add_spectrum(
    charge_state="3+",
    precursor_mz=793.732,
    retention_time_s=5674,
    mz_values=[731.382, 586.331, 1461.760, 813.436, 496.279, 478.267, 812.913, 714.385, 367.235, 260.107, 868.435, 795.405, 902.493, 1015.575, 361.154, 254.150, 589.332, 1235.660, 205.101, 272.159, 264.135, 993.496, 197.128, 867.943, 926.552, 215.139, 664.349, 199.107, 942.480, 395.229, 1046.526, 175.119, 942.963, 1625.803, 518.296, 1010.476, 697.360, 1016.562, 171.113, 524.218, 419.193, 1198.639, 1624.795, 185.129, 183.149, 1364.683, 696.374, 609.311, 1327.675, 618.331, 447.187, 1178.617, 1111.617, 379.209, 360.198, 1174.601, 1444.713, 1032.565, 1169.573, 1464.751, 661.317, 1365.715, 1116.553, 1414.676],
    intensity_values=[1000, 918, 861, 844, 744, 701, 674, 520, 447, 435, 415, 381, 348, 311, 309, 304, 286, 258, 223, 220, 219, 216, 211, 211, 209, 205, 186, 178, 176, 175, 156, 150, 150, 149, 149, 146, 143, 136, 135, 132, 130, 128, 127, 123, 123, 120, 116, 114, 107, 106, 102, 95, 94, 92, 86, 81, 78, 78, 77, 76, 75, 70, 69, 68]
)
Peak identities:
- y4, 518.296
- y5, 589.332
- y8, 902.493
- y9, 1015.575
- y11, 1235.660
- y11^2, 618.331
- y12, 1364.683
- y13, 1461.760
- y13^2, 731.382
- y14, 1624.795
- y14^2, 812.913
- y16^2, 942.480
- b4, 395.229
- b5, 496.279
- y13-17, 1444.713
- y15-18^2, 867.943
- y15-17^2, 868.435
- b3-18, 264.135
- b5-18, 478.267
- b6-18, 609.311
- a2, 197.128
- a3, 254.150
- a4, 367.235
- internal LG, 171.113
- internal AL, 185.129
- internal LT, 215.139
- internal MQ, 260.107
- internal GLT, 272.159
- internal TMQ, 361.154
- internal YPEG, 447.187
- internal TMQY, 524.218
- y14 iso1, 1625.803
Candidates, best first:
1. [Gln->pyro-Glu]-QLGLTMQYPEGYLEALANKEK, probability 0.99
Mods: cyclisation to pyroglutamate on the N-terminus
Chemical formula: C107H167N25O34S
Theoretical neutral mass: 2378.1828 Da
Cleavages seen: 10 of 20
Protein's organism: Mus musculus
Residues the ladder does not order: Q1-L4, M6-Q7, G11-Y12, E14-L16, N18-K21

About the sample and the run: The sample was prepared from Mus musculus. Conditions of this sample: material: nuclear extract; extract: GFP-trap immunoprecipitate. Protease: trypsin. The spectra come from Q Exactive HF-X, and fragmentation was by HCD.